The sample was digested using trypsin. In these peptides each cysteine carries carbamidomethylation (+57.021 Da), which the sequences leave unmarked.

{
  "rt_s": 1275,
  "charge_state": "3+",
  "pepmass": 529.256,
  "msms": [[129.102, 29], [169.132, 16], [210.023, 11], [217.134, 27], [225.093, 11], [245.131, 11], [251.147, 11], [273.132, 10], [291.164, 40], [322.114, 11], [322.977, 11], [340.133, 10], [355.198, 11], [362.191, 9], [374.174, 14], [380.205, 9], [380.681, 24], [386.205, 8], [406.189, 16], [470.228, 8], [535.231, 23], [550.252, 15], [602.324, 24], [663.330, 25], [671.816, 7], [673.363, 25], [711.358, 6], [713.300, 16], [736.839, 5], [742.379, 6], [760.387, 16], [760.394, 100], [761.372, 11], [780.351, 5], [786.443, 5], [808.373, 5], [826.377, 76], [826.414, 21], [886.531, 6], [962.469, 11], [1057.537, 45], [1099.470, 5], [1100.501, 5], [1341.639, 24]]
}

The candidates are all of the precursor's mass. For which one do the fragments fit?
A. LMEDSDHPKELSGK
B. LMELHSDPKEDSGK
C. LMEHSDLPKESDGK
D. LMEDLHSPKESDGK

Option B, LMELHSDPKEDSGK. How many b and y ions match? 5 for A, 12 for B, 10 for C and 9 for D.

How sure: 99%
Fragment assignments: 291.164 -> y3, 406.189 -> y4, 535.231 -> y5, 663.330 -> y6, 760.387 -> y7, 550.252 -> y10²⁺, 1341.639 -> y12, 736.839 -> y13²⁺, 245.131 -> b2, 374.174 -> b3, 711.358 -> b6, 826.377 -> b7, 129.102 -> y1-H2O, 742.379 -> y7-H2O, 808.373 -> b7-H2O, 217.134 -> a2, 355.198 -> internal PKE